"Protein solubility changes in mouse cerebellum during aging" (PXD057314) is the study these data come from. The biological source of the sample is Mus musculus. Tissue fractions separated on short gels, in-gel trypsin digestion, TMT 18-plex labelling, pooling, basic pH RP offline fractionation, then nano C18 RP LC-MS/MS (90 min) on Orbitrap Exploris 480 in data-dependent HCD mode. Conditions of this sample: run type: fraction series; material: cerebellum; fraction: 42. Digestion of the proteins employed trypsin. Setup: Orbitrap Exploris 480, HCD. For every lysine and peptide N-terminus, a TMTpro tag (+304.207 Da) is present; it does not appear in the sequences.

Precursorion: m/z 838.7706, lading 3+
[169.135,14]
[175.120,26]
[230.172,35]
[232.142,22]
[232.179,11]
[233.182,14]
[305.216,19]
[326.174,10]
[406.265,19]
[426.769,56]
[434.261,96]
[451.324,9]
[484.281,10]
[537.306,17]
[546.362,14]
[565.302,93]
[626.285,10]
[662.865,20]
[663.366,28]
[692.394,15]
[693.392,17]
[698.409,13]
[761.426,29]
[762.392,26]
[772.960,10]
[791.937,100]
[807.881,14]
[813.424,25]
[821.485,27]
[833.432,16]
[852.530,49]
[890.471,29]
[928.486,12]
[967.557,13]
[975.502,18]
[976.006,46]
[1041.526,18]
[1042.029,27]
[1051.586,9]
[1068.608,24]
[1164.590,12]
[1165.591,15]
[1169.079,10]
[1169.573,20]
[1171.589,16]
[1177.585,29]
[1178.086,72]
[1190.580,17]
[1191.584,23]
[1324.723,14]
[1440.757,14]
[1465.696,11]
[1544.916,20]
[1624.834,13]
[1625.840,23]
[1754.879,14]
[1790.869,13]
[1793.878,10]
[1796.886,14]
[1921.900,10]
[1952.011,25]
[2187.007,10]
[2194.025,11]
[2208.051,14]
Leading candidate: EMPVEGQDQQTDSTKGR
Certainty: 99%
Molecular formula: C91[13C]14H174N26[15N]4O38S | Theoretical neutral mass: 2513.2677 Da | Precursor mass error: +8.8 ppm | Explained intensity: 46% | Bonds covered: 10 of 16 | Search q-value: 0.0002 | Protein match: RAS protein activator like 2 (Rasal2, E9PW37) | Position in protein: 110-126 | Protein's organism: Mus musculus | Observed mass: 2513.290 Da | Order not fixed by the main ion series: P3-V4, G6-D8, S13-K15
Assigned peaks: 434.261 [b1]; 565.302 [b2]; 426.769 [y5++]; 852.530 [y5]; 890.471 [b5]; 761.426 [b4]; 663.366 [y9++ isotope]; 175.120 [y1]; 1068.608 [y7]; 1625.840 [y12 isotope]; 1191.584 [b8 isotope]; 232.142 [y2]; 662.865 [y9++]; 406.265 [a1]; 305.216 [intact tag]; 975.502 [y15++]; 537.306 [a2]; 1190.580 [b8]; 1324.723 [y9]; 1624.834 [y12]; 967.557 [y6]; 626.285 [int PVEGQD]; 484.281 [y6++]; 326.174 [int PVE]; 1051.586 [y7-NH3]